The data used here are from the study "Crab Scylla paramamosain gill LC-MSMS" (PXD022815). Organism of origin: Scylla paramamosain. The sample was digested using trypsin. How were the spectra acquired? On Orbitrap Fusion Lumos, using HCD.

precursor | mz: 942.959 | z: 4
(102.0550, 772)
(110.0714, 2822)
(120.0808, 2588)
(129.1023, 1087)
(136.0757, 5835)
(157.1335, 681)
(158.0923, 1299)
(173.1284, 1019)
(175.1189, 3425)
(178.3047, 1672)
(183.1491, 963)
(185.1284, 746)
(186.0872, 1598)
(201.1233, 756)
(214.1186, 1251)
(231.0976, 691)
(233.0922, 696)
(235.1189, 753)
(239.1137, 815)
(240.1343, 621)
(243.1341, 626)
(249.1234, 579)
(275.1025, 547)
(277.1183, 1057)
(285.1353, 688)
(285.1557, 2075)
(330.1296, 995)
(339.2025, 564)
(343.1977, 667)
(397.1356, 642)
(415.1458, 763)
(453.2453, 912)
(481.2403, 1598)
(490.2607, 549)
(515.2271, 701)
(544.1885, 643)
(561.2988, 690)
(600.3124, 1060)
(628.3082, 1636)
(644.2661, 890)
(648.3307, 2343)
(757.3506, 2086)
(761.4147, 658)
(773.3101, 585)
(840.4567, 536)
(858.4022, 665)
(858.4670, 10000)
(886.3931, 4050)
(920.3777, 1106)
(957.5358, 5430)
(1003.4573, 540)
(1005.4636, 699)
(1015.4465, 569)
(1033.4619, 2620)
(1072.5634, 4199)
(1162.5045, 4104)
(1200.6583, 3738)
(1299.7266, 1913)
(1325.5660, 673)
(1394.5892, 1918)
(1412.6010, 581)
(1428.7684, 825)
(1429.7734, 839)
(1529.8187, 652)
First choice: LETHFEEFEYSLVNAVDDTTEVKDVPISATVDR
Estimated probability: 99%
PTMs: none
Molecular formula: C166H254N40O60
Calculated monoisotopic mass: 3767.8054 Da
Intensity explained: 86%
Cleavages seen: 21 of 32
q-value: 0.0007
Source protein: Hemocyanin subunit 2 (A0A0U1ZZD3)
Position in protein: 339-371
Organism: Scylla paramamosain
Neutral mass: 3767.807 Da
Order taken from the database: L1-E2, T3-H4, L12-T19, T30-D32
Annotation: 102.0550 is immonium E, 110.0714 is immonium H, 120.0808 is immonium F, 136.0757 is immonium Y, 158.0923 is y1-NH3, 173.1284 is internal SL-CO, 175.1189 is y1, 186.0872 is internal NA, 201.1233 is internal SL, 214.1186 is internal VN, 231.0976 is internal ET, 239.1137 is internal TH, 243.1341 is b2, 249.1234 is internal FE-CO, 277.1183 is internal FE, 285.1353 is internal HF, 285.1557 is internal VNA, 330.1296 is internal VDD, 343.1977 is internal VKD, 453.2453 is a4, 481.2403 is b4, 490.2607 is y4, 515.2271 is internal ETHF, 561.2988 is y5, 600.3124 is a5, 628.3082 is b5, 648.3307 is y6, 757.3506 is b6, 761.4147 is y7, 840.4567 is y8-H2O, 858.4022 is a7, 858.4670 is y8, 886.3931 is b7, 957.5358 is y9, 1005.4636 is a8, 1015.4465 is b8-H2O, 1033.4619 is b8, 1072.5634 is y10, 1162.5045 is b9, 1200.6583 is y11, 1299.7266 is y12, 1325.5660 is b10, 1394.5892 is b11-H2O, 1412.6010 is b11, 1428.7684 is y13, 1429.7734 is y13 isotope, 1529.8187 is y14